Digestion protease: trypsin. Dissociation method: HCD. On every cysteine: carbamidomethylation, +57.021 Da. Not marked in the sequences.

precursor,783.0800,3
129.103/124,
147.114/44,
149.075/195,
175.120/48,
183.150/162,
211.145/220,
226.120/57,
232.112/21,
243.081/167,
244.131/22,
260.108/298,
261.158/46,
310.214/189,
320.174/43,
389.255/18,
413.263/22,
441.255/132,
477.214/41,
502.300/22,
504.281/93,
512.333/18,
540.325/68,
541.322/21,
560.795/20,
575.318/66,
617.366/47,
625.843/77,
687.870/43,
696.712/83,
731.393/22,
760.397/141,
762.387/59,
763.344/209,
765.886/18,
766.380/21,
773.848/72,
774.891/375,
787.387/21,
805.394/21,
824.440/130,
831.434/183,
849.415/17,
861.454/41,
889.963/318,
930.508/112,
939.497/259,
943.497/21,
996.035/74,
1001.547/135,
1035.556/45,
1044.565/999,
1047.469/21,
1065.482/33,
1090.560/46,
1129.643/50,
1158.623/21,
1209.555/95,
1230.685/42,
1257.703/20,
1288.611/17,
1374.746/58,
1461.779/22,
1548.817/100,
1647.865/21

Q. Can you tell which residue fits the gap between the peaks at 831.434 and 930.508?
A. Observed difference: 99.074. Matching residue: valine (V). Residue mass: 99.068.

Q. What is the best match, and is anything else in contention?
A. {"MQPLVMVSSGSTKAVAGQGELTR": 0.99}

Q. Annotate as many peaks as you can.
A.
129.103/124 n/a,
147.114/44 n/a,
149.075/195 n/a,
175.120/48 y1,
183.150/162 int(PL-CO),
211.145/220 int(PL),
226.120/57 int(QP),
232.112/21 a2,
243.081/167 b2-NH3,
244.131/22 n/a,
260.108/298 b2,
261.158/46 n/a,
310.214/189 int(PLV),
320.174/43 n/a,
389.255/18 y3,
413.263/22 n/a,
441.255/132 int(PLVM),
477.214/41 n/a,
502.300/22 n/a,
504.281/93 n/a,
512.333/18 n/a,
540.325/68 int(PLVMV),
541.322/21 n/a,
560.795/20 n/a,
575.318/66 y5,
617.366/47 n/a,
625.843/77 n/a,
687.870/43 y14++,
696.712/83 y21+++,
731.393/22 y15++,
760.397/141 y7,
762.387/59 n/a,
763.344/209 n/a,
765.886/18 y16-H2O++,
766.380/21 y16-NH3++,
773.848/72 n/a,
774.891/375 y16++,
787.387/21 n/a,
805.394/21 n/a,
824.440/130 y17++,
831.434/183 y8,
849.415/17 n/a,
861.454/41 n/a,
889.963/318 y18++,
930.508/112 y9,
939.497/259 y19++,
943.497/21 n/a,
996.035/74 y20++,
1001.547/135 y10,
1035.556/45 y21-H2O++,
1044.565/999 y21++,
1047.469/21 n/a,
1065.482/33 n/a,
1090.560/46 n/a,
1129.643/50 y11,
1158.623/21 n/a,
1209.555/95 n/a,
1230.685/42 y12,
1257.703/20 n/a,
1288.611/17 n/a,
1374.746/58 y14,
1461.779/22 y15,
1548.817/100 y16,
1647.865/21 y17